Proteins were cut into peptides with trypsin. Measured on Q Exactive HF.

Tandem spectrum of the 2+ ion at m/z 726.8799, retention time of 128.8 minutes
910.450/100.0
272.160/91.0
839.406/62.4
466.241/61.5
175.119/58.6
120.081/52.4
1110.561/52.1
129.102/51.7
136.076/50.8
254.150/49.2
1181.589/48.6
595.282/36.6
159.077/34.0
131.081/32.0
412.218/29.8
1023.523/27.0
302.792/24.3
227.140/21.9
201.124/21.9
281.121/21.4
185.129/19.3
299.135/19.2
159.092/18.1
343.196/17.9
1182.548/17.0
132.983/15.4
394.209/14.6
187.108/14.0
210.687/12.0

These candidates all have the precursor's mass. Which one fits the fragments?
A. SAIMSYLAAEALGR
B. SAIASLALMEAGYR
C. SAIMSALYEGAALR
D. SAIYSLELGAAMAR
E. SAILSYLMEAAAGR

Choose B, SAIASLALMEAGYR.

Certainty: 0.99
Peak labels:
m/z 175.119: y1
m/z 466.241: y4
m/z 595.282: y5
m/z 839.406: y7
m/z 910.450: y8
m/z 1023.523: y9
m/z 1110.561: y10
m/z 1181.589: y11
m/z 159.077: b2
m/z 272.160: b3
m/z 343.196: b4
m/z 254.150: b3-H2O
m/z 412.218: b5-H2O
m/z 131.081: a2
m/z 185.129: int. AI
m/z 201.124: int. SL
m/z 136.076: imm(Y)